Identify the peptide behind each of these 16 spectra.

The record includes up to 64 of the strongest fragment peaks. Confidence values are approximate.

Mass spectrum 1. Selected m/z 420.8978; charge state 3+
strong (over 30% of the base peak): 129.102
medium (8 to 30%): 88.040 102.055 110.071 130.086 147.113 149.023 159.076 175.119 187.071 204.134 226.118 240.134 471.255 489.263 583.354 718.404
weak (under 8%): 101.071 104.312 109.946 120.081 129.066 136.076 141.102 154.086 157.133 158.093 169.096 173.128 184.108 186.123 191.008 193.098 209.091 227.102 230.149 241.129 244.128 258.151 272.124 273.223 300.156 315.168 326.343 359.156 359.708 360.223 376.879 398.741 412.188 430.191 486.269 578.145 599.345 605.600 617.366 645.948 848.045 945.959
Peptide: DKDALTKEGVGK
Posterior probability: 0.99
Not ruled out: n/a
Modified residues: none
Error: -0.4 ppm
Bond coverage: 9 of 11
Neutral mass: 1259.672 Da
What each peak is:
  147.113 y(1)
  204.134 y(2)
  360.223 y(4)
  489.263 y(5)
  617.366 y(6)
  718.404 y(7)
  359.708 y(7)++
  244.128 b(2)
  359.156 b(3)
  430.191 b(4)
  129.102 y(1)-H2O
  130.086 y(1)-NH3
  186.123 y(2)-H2O
  471.255 y(5)-H2O
  599.345 y(6)-H2O
  226.118 b(2)-H2O
  227.102 b(2)-NH3
  412.188 b(4)-H2O
  88.040 a(1)
  300.156 int DAL
  315.168 int KDA
  102.055 E immonium

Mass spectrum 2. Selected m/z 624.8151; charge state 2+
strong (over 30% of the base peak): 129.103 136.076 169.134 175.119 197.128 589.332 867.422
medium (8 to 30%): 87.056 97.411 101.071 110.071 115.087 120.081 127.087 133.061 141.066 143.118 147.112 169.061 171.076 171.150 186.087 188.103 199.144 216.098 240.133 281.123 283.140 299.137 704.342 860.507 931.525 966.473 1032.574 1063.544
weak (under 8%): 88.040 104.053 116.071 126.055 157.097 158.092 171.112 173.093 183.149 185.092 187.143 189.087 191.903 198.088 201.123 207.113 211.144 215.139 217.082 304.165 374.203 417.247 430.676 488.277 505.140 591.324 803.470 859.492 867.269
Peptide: ANPVYDTAIER
Posterior probability: 0.99
Not ruled out: n/a
Modified residues: none
Error: +0.8 ppm
Bond coverage: 7 of 10
Neutral mass: 1247.616 Da
What each peak is:
  175.119 y(1)
  304.165 y(2)
  417.247 y(3)
  589.332 y(5)
  867.422 y(7)
  1063.544 y(9)
  186.087 b(2)
  283.140 b(3)
  169.061 b(2)-NH3
  158.092 a(2)
  87.056 N immonium
  88.040 D immonium
  136.076 Y immonium

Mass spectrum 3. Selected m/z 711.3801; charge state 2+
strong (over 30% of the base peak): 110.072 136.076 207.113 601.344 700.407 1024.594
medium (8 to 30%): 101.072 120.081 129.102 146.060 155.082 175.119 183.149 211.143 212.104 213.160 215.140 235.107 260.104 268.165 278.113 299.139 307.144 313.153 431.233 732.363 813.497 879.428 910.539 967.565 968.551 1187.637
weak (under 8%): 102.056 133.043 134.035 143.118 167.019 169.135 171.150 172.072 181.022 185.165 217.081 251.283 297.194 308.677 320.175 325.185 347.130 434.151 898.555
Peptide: AYYGGPLVGQQLR
Posterior probability: 0.99
Not ruled out: n/a
Modified residues: none
Error: -0.5 ppm
Bond coverage: 8 of 12
Neutral mass: 1420.746 Da
What each peak is:
  175.119 y(1)
  601.344 y(5)
  700.407 y(6)
  813.497 y(7)
  910.539 y(8)
  967.565 y(9)
  1024.594 y(10)
  1187.637 y(11)
  235.107 b(2)
  207.113 a(2)
  155.082 int GP
  183.149 int PL-CO
  185.165 int LV-CO
  211.143 int PL
  212.104 int GGP
  213.160 int LV
  268.165 int GPL
  278.113 int YGG
  325.185 int GGPL
  101.072 Q immonium
  136.076 Y immonium

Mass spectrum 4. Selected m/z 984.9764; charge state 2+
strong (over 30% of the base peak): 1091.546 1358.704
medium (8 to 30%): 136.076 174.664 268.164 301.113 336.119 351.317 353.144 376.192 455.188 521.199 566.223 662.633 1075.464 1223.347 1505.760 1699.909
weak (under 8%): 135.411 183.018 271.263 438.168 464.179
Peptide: YGDQFPAVPVLQYDNSR
Posterior probability: 0.90
Not ruled out: n/a
Modified residues: none
Error: +0.3 ppm
Bond coverage: 5 of 16
Neutral mass: 1967.938 Da
What each peak is:
  376.192 y(3)
  1091.546 y(9)
  1358.704 y(12)
  1505.760 y(13)
  336.119 b(3)
  464.179 b(4)
  268.164 int PAV
  301.113 int GDQ
  521.199 int QYDN
  136.076 Y immonium

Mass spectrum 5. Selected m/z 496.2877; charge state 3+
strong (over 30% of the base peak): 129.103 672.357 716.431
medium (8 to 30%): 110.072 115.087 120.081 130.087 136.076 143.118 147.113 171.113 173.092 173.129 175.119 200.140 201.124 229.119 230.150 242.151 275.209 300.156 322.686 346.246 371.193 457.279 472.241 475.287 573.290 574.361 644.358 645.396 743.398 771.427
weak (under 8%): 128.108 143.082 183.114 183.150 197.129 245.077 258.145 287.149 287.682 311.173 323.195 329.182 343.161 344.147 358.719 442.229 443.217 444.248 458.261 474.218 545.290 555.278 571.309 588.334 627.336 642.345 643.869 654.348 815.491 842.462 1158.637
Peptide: VTKEDVVAAVEAKK
Posterior probability: 0.99
Not ruled out: n/a
Modified residues: none
Error: +0.7 ppm
Bond coverage: 12 of 13
Neutral mass: 1485.841 Da
What each peak is:
  147.113 y(1)
  275.209 y(2)
  346.246 y(3)
  475.287 y(4)
  574.361 y(5)
  287.682 y(5)++
  645.396 y(6)
  716.431 y(7)
  358.719 y(7)++
  815.491 y(8)
  1158.637 y(11)
  643.869 y(12)++
  201.124 b(2)
  458.261 b(4)
  573.290 b(5)
  287.149 b(5)++
  672.357 b(6)
  771.427 b(7)
  842.462 b(8)
  571.309 b(11)++
  129.103 y(1)-H2O
  130.087 y(1)-NH3
  457.279 y(4)-H2O
  183.114 b(2)-H2O
  555.278 b(5)-H2O
  654.348 b(6)-H2O
  173.129 a(2)
  545.290 a(5)
  644.358 a(6)
  115.087 int AA-CO
  143.082 int AA
  143.118 int VA-CO
  171.113 int VA
  200.140 int AK
  229.119 int VE
  230.150 int TK
  242.151 int VAA
  245.077 int ED
  258.145 int KE
  300.156 int AVE
  311.173 int EAK-H2O
  329.182 int EAK
  344.147 int EDV
  371.193 int AAVE
  443.217 int EDVV
  472.241 int KEDV
  474.218 int TKED

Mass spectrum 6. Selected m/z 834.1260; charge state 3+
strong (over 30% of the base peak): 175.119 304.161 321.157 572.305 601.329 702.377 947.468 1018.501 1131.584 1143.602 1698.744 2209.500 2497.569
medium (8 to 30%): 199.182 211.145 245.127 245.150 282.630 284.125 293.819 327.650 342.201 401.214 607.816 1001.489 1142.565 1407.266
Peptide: IPFLQSDKVDLILANMTVTPER
Posterior probability: 0.90
Not ruled out: n/a
Modified residues: none
Error: +6.2 ppm
Bond coverage: 10 of 21
Neutral mass: 2499.356 Da
What each peak is:
  175.119 y(1)
  304.161 y(2)
  401.214 y(3)
  601.329 y(5)
  702.377 y(6)
  947.468 y(8)
  1018.501 y(9)
  1131.584 y(10)
  211.145 b(2)
  1143.602 b(10)
  572.305 b(10)++
  245.127 int PF
  342.201 int DLI

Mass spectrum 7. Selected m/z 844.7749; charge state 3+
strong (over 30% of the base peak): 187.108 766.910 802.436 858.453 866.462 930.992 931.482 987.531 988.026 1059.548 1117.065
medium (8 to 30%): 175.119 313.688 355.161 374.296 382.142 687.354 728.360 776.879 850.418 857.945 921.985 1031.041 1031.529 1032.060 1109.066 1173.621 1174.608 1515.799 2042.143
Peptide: SVLDGSLEQAPENVLLYATSNRR
Posterior probability: 0.90
Not ruled out: n/a
Modified residues: none
Error: +1.9 ppm
Bond coverage: 10 of 22
Neutral mass: 2531.303 Da
What each peak is:
  175.119 y(1)
  766.910 y(13)++
  802.436 y(14)++
  866.462 y(15)++
  930.992 y(16)++
  987.531 y(17)++
  1031.041 y(18)++
  1059.548 y(19)++
  1117.065 y(20)++
  1173.621 y(21)++
  187.108 b(2)
  687.354 y(6)-NH3
  850.418 y(7)-NH3
  1515.799 y(13)-NH3
  857.945 y(15)-NH3++
  921.985 y(16)-H2O++
  858.453 y(15)-NH3++ iso1
  988.026 y(17)++ iso1

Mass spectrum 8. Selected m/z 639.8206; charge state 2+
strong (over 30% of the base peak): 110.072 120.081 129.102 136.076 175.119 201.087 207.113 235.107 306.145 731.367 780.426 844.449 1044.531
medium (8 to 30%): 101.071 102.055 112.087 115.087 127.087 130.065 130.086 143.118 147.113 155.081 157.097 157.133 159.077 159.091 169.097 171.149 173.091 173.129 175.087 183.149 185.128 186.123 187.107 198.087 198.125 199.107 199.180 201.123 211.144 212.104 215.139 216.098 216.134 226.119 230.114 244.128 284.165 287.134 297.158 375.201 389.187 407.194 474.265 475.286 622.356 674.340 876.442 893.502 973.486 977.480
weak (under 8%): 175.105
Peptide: SFAELGAEVAER
Posterior probability: 0.99
Not ruled out: n/a
Modified residues: none
Error: +1.1 ppm
Bond coverage: 8 of 11
Neutral mass: 1277.627 Da
What each peak is:
  175.119 y(1)
  375.201 y(3)
  474.265 y(4)
  674.340 y(6)
  731.367 y(7)
  844.449 y(8)
  973.486 y(9)
  1044.531 y(10)
  235.107 b(2)
  306.145 b(3)
  287.134 y(2)-NH3
  207.113 a(2)
  102.055 E immonium
  112.087 R-NH3 immonium
  120.081 F immonium

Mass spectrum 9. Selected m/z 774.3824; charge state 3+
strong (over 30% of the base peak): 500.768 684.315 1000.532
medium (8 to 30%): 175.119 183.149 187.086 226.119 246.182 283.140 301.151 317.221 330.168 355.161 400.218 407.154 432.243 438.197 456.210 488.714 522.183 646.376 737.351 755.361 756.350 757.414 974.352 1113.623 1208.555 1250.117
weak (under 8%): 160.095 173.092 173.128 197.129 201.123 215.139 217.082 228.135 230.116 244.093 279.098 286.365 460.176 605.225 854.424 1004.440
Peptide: ATQVYDQDTWLPQETLDAVK
Posterior probability: 0.90
Not ruled out: n/a
Modified residues: none
Error: +1.3 ppm
Bond coverage: 9 of 19
Neutral mass: 2320.125 Da
What each peak is:
  246.182 y(2)
  317.221 y(3)
  432.243 y(4)
  646.376 y(6)
  1000.532 y(9)
  500.768 y(9)++
  1113.623 y(10)
  173.092 b(2)
  301.151 b(3)
  400.218 b(4)
  757.414 y(7)-H2O
  283.140 b(3)-H2O
  1004.440 b(9)-H2O
  197.129 int TL-H2O
  215.139 int TL
  217.082 int DT
  226.119 int PQ
  228.135 int QV
  230.116 int TQ
  244.093 int DQ
  279.098 int YD
  330.168 int TLD
  355.161 int PQE
  407.154 int YDQ
  456.210 int PQET
  522.183 int YDQD
  684.315 int PQETLD

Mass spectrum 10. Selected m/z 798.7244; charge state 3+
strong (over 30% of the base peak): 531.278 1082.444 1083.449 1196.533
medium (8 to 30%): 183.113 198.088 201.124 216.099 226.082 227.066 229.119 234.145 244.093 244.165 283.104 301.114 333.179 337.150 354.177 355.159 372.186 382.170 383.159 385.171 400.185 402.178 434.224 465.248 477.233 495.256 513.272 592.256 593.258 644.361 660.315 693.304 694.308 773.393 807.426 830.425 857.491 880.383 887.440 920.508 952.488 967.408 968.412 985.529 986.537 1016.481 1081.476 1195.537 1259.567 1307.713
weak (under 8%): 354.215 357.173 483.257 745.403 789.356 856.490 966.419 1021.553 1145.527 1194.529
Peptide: IRNEM(+15.99)LGGEEGGNTLYIPTGEK
Posterior probability: 0.99
Not ruled out: n/a
Modified residues: oxidation on M5
Error: -0.8 ppm
Bond coverage: 15 of 21
Neutral mass: 2393.151 Da
What each peak is:
  333.179 y(3)
  434.224 y(4)
  531.278 y(5)
  644.361 y(6)
  807.426 y(7)
  920.508 y(8)
  1021.553 y(9)
  513.272 b(4)
  660.315 b(5)
  773.393 b(6)
  830.425 b(7)
  887.440 b(8)
  1016.481 b(9)
  1145.527 b(10)
  1259.567 b(12)
  952.488 b(9)-CH4SO
  593.258 b(11)-NH3++
  745.403 a(6)
  226.082 int GGE-H2O
  244.093 int GGE
  385.171 int PTGE

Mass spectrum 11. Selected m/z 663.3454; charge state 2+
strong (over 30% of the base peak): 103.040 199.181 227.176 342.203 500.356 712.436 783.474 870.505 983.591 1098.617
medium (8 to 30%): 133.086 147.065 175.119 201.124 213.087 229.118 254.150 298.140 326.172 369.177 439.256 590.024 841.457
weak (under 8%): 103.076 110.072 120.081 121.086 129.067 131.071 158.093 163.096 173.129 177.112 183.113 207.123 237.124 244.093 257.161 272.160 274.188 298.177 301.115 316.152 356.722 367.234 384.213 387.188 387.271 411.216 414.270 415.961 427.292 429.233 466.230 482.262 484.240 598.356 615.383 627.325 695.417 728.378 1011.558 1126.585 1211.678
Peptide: AGADGILTYFAAR
Posterior probability: 0.90
Not ruled out: n/a
Modified residues: none
Error: -1.0 ppm
Bond coverage: 7 of 12
Neutral mass: 1324.676 Da
What each peak is:
  175.119 y(1)
  627.325 y(5)
  728.378 y(6)
  841.457 y(7)
  1011.558 y(9)
  1126.585 y(10)
  129.067 b(2)
  158.093 y(1)-NH3
  120.081 F immonium

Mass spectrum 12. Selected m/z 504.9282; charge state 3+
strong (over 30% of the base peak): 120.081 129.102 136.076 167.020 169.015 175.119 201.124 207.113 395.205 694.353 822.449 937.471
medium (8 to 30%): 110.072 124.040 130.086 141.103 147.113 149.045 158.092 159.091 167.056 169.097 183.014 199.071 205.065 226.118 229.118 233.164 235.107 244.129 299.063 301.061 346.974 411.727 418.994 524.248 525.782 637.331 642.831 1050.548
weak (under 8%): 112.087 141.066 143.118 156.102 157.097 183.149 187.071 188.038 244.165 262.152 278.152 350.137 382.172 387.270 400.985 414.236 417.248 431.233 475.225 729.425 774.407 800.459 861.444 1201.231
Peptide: VESFLDKGIEGYR
Posterior probability: 0.99
Not ruled out: n/a
Modified residues: none
Error: +0.5 ppm
Bond coverage: 9 of 12
Neutral mass: 1511.763 Da
What each peak is:
  175.119 y(1)
  395.205 y(3)
  524.248 y(4)
  637.331 y(5)
  694.353 y(6)
  822.449 y(7)
  411.727 y(7)++
  937.471 y(8)
  1050.548 y(9)
  525.782 y(9)++
  642.831 y(11)++
  229.118 b(2)
  158.092 y(1)-NH3
  201.124 a(2)
  187.071 int EG
  207.113 int SF-CO
  235.107 int SF
  244.129 int DK
  350.137 int EGY
  414.236 int LDKG
  112.087 R-NH3 immonium
  120.081 F immonium
  136.076 Y immonium

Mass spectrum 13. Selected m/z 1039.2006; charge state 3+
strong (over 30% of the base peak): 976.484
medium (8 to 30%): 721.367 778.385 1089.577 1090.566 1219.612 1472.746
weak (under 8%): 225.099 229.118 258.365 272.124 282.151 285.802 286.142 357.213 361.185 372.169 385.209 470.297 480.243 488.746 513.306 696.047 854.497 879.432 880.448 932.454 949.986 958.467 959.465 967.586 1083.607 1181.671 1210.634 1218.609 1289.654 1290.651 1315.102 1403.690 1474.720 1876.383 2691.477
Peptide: LKDLGVDLIDVSSGGTAANAEIPTGPGYQTR
Posterior probability: 0.90
Not ruled out: n/a
Modified residues: none
Error: -1.1 ppm
Bond coverage: 14 of 30
Neutral mass: 3114.580 Da
What each peak is:
  721.367 y(6)
  361.185 y(6)++
  778.385 y(7)
  879.432 y(8)
  976.484 y(9)
  488.746 y(9)++
  1089.577 y(10)
  1218.609 y(11)
  1289.654 y(12)
  1403.690 y(13)
  1474.720 y(14)
  357.213 b(3)
  470.297 b(4)
  854.497 b(8)
  967.586 b(9)
  1181.671 b(11)
  958.467 y(9)-H2O
  959.465 y(9)-NH3
  229.118 int DL
  272.124 int GVD
  286.142 int DLG
  385.209 int DLGV
  1219.612 y(11) iso1
  1290.651 y(12) iso1

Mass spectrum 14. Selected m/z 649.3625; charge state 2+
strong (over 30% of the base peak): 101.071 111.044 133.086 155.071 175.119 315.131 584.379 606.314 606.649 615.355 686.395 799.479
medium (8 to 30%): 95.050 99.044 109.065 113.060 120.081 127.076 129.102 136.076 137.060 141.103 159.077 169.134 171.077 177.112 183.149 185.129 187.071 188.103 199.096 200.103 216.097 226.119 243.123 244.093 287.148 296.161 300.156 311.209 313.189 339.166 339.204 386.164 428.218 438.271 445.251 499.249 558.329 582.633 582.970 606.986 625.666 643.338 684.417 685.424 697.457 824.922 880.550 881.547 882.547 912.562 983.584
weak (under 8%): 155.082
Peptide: ADQALLAGLAAQR
Posterior probability: 0.99
Not ruled out: n/a
Modified residues: none
Error: -3.5 ppm
Bond coverage: 9 of 12
Neutral mass: 1296.710 Da
What each peak is:
  175.119 y(1)
  445.251 y(4)
  558.329 y(5)
  615.355 y(6)
  686.395 y(7)
  799.479 y(8)
  912.562 y(9)
  983.584 y(10)
  187.071 b(2)
  315.131 b(3)
  386.164 b(4)
  499.249 b(5)
  428.218 y(4)-NH3
  159.077 a(2)
  313.189 int QAL
  101.071 Q immonium

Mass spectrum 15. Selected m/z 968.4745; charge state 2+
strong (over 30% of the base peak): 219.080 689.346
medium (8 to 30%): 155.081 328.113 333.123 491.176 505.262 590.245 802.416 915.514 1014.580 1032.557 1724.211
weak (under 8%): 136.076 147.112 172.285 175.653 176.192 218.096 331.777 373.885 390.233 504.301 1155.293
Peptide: M(+15.99)ANPDDYVVLIPSDGSVK
Posterior probability: 0.99
Not ruled out: n/a
Modified residues: oxidation on M1
Error: +2.5 ppm
Bond coverage: 8 of 17
Neutral mass: 1934.934 Da
What each peak is:
  147.112 y(1)
  390.233 y(4)
  505.262 y(5)
  689.346 y(7)
  915.514 y(9)
  1014.580 y(10)
  219.080 b(2)
  333.123 b(3)
  155.081 b(2)-CH4SO
  328.113 int PDD
  491.176 int PDDY
  590.245 int PDDYV
  136.076 Y immonium

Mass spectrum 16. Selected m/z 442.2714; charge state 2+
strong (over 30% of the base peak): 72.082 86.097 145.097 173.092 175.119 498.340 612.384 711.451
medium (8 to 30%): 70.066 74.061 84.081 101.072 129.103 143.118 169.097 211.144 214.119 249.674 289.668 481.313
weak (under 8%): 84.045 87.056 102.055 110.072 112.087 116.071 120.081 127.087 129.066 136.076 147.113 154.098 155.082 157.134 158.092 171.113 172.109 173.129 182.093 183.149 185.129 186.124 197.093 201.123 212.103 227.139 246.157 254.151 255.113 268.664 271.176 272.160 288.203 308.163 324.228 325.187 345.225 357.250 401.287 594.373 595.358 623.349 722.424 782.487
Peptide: TAVNPLLR
Posterior probability: 0.99
Not ruled out: n/a
Modified residues: none
Error: -0.5 ppm
Bond coverage: 7 of 7
Taxon: Arabidopsis thaliana
Neutral mass: 882.528 Da
What each peak is:
  175.119 y(1)
  288.203 y(2)
  401.287 y(3)
  498.340 y(4)
  249.674 y(4)++
  612.384 y(5)
  711.451 y(6)
  782.487 y(7)
  173.092 b(2)
  272.160 b(3)
  158.092 y(1)-NH3
  271.176 y(2)-NH3
  481.313 y(4)-NH3
  595.358 y(5)-NH3
  155.082 b(2)-H2O
  254.151 b(3)-H2O
  74.061 a(1)
  145.097 a(2)
  143.118 int AV-CO
  171.113 int AV
  183.149 int PL-CO
  186.124 int VN-CO
  211.144 int PL
  212.103 int NP
  214.119 int VN
  324.228 int PLL
  325.187 int NPL
  70.066 P immonium
  72.082 V immonium
  86.097 L/I immonium
  87.056 N immonium
  112.087 R-NH3 immonium

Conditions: The protease here was trypsin. The peptide ions were fragmented by HCD; the mass spectrometer was Q Exactive.